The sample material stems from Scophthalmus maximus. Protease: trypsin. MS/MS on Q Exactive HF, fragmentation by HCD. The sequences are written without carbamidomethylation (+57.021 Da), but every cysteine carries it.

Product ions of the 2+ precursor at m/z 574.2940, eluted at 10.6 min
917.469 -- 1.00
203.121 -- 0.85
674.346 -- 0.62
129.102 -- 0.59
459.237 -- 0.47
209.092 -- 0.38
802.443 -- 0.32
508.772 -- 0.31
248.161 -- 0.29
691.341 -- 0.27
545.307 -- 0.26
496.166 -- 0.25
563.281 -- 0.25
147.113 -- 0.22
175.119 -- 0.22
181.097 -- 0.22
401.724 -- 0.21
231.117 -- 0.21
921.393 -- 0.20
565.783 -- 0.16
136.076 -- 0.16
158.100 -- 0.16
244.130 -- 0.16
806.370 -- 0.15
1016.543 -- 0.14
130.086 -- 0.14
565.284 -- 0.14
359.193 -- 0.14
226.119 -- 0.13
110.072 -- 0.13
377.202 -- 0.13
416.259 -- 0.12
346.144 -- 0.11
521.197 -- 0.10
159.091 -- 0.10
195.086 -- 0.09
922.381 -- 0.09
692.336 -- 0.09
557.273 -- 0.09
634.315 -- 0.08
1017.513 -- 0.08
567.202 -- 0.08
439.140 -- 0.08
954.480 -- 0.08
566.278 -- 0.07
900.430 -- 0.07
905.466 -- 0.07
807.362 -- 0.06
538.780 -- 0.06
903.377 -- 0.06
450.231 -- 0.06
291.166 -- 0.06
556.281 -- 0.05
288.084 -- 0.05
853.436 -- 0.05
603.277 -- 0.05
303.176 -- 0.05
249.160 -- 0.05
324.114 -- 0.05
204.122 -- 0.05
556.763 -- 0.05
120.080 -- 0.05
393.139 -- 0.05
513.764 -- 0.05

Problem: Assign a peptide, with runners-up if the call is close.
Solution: MVDKEEIQR
Probability: 0.99

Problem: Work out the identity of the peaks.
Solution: 175.119 y1+; 203.121 a2+; 204.122 a2+ isotope; 231.117 b2+; 244.130 DK internal; 303.176 y2+; 346.144 b3+; 401.724 y6++; 416.259 y3+; 450.231 y7-H2O++; 459.237 y7++; 508.772 y8++; 545.307 y4+; 565.284 precursor-H2O++; 565.783 precursor-NH3++; 603.277 b5+; 674.346 y5+; 802.443 y6+; 900.430 y7-NH3+; 917.469 y7+; 1016.543 y8+